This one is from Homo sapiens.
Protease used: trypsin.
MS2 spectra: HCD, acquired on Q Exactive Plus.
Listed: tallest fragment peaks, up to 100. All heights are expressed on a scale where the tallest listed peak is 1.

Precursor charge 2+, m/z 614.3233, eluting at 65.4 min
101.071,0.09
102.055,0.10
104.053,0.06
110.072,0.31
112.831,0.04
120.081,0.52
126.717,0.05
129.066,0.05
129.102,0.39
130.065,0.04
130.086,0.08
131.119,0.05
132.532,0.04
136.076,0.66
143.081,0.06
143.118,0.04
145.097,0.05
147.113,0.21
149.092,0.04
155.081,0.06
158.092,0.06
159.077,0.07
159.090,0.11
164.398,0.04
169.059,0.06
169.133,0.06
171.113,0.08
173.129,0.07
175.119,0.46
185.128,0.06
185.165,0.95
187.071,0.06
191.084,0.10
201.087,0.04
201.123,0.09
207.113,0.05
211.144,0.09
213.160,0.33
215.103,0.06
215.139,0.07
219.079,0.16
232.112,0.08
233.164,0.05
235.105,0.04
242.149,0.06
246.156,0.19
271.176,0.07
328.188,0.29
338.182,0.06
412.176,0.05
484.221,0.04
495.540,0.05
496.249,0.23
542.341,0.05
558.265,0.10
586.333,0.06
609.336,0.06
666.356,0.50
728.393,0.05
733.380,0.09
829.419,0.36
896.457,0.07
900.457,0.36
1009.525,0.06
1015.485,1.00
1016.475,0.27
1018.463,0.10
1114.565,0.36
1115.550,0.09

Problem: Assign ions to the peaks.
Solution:
| m/z | ion |
|---|---|
| 175.119 | y1 +R |
| 338.182 | y2 +Y |
| 496.249 | y4 +GT |
| 609.336 | y5 +I |
| 666.356 | y6 +G |
| 829.419 | y7 +Y |
| 900.457 | y8 +A |
| 1015.485 | y9 +D |
| 213.160 | b2 +IV |
| 328.188 | b3 +D |
| 158.092 | y1-NH3 |
| 185.165 | a2 |
| 143.118 | internal-GI-CO |
| 159.077 | internal-GT |
| 171.113 | internal-GI |
| 187.071 | internal-DA |
| 215.103 | internal-VD |
| 136.076 | imm Y |

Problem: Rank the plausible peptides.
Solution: IVDAYGIGTYR 99%

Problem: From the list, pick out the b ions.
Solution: b2 and b3.

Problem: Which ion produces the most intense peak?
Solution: mz=1015.485; ion=y9; description=the last 9 residues (DAYGIGTYR), charge 1+

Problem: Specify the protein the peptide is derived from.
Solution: V-type proton ATPase 116 kDa subunit a 1 (ATP6V0A1, Q93050), residues 377 to 387.